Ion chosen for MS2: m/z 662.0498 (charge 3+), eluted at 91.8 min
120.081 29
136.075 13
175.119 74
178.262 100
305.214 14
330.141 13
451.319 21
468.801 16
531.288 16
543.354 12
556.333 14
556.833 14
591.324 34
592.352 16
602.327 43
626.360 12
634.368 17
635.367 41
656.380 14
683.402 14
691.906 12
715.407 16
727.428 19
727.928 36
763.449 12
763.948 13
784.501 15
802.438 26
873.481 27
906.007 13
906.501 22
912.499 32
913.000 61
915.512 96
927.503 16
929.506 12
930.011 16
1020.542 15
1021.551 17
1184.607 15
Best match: (+304.21)-RVIQYFASIAAIGDR
ID confidence: 0.99
Formula: C84[13C]7H147N23[15N]2O24
Precursor mass error: +2.5 ppm
Matched intensity: 46%
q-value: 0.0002
Protein match: Myosin-6 (Myh6, Q02566)
Matched peaks:
y1: 175.119
y5: 531.288
y6: 602.327
y7: 715.407
y8: 802.438
y9: 873.481
y10: 1020.542
b6^2+: 556.333
b8^2+: 635.367
b9^2+: 691.906
b10^2+: 727.428
y3-NH3: 330.141
b2-NH3: 543.354
b4-NH3: 784.501
b8-H2O^2+: 626.360
b9-NH3^2+: 683.402
parent-NH3^3+: 656.380
imm. F: 120.081
imm. Y: 136.075
cleaved tag: 305.214
b6^2+ iso1: 556.833
y10 iso1: 1021.551

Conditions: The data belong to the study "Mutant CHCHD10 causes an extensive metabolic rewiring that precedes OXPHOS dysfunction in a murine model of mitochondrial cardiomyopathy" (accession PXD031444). Biological source: Mus musculus. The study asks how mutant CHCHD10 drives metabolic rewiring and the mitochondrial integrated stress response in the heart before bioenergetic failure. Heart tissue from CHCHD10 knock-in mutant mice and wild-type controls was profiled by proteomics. Sample details: material: heart. Cleaved with trypsin. Spectra were acquired by HCD fragmentation; the instrument was Orbitrap Fusion Lumos.